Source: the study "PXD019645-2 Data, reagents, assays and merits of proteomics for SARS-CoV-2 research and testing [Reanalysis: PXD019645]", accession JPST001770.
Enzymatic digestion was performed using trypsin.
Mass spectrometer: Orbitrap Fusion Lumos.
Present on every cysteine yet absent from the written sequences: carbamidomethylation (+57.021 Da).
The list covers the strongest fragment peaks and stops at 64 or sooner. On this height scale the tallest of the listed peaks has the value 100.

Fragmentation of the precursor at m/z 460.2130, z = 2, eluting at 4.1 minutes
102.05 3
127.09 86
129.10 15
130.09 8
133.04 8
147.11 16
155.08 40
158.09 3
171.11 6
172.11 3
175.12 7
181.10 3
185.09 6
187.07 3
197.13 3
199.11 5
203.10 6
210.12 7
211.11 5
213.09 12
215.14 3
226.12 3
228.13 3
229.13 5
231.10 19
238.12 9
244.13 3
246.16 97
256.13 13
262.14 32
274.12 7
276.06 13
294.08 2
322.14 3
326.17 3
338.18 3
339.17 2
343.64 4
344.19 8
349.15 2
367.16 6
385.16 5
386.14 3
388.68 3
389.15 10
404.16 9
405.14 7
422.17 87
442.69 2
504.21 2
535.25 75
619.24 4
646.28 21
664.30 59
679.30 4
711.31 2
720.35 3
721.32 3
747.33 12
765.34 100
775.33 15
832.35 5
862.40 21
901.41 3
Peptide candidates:
- GPTEICDK (confidence 0.99)
Modified residues: only the fixed ones | Error: -0.3 ppm | Measured neutral mass: 918.411 Da | Residues whose order the peaks leave open: none
Identified fragments:
- 102.05: imm(E)
- 127.09: a2
- 129.10: y1-18
- 130.09: y1-17
- 133.04: imm(C(cam))
- 147.11: y1
- 155.08: b2
- 171.11: internal-PT-28
- 181.10: internal-PT-18
- 199.11: internal-PT
- 203.10: internal-TE-28
- 213.09: internal-TE-18
- 228.13: a3
- 231.10: internal-TE
- 238.12: b3-18
- 244.13: y2-18
- 256.13: b3
- 262.14: y2
- 274.12: internal-IC
- 276.06: internal-CD
- 367.16: b4-18
- 389.15: internal-ICD
- 404.16: y3-18
- 405.14: y3-17
- 422.17: y3
- 504.21: internal-TEIC
- 535.25: y4
- 646.28: y5-18
- 664.30: y5
- 747.33: y6-18
- 765.34: y6
- 862.40: y7